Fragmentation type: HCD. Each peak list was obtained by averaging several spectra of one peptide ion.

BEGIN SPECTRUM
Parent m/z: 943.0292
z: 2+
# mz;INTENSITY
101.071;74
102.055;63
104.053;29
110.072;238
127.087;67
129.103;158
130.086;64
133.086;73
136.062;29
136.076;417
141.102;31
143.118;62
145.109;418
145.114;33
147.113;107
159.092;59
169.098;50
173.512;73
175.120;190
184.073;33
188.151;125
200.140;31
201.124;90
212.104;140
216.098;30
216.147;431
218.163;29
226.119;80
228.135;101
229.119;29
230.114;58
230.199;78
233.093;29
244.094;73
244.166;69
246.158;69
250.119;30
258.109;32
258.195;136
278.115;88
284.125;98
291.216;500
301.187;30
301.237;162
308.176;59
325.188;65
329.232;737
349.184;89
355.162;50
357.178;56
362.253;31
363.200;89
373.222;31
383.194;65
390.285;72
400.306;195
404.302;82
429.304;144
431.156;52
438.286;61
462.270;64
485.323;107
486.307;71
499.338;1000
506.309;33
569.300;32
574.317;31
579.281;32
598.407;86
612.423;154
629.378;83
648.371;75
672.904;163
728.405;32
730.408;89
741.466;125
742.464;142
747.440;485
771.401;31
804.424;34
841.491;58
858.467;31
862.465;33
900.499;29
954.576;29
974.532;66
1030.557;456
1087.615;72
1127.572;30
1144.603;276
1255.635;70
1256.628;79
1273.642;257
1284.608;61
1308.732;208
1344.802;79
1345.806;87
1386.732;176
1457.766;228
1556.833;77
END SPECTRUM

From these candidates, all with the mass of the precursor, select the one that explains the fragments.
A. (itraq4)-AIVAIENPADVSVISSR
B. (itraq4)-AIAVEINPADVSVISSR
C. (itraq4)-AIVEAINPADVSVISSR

(itraq4)-AIVAIENPADVSVISSR, listed as A. Matching the b and y ions to the spectrum gives 17 for A, 14 for B and 13 for C.

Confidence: confident, 99%
Assigned peaks:
y1: 175.120
y3: 349.184
y4: 462.270
y6: 648.371
y7: 747.440
y8: 862.465
y10: 1030.557
y11: 1144.603
y12: 1273.642
y13: 1386.732
y14: 1457.766
y15: 1556.833
b1: 216.147
b2: 329.232
b4: 499.338
b5: 612.423
b6: 741.466
y7-NH3: 730.408
y11-NH3: 1127.572
y12-H2O: 1255.635
y12-NH3: 1256.628
a1: 188.151
a2: 301.237
a3: 400.306
internal-PA-CO: 141.102
internal-PA: 169.098
internal-IS: 201.124
internal-NP: 212.104
internal-EN-CO: 216.098
internal-EN: 244.094
internal-PAD: 284.125
internal-IEN: 357.178
internal-PADV: 383.194
internal-PADVSV: 569.300
imm E: 102.055
whole tag: 145.109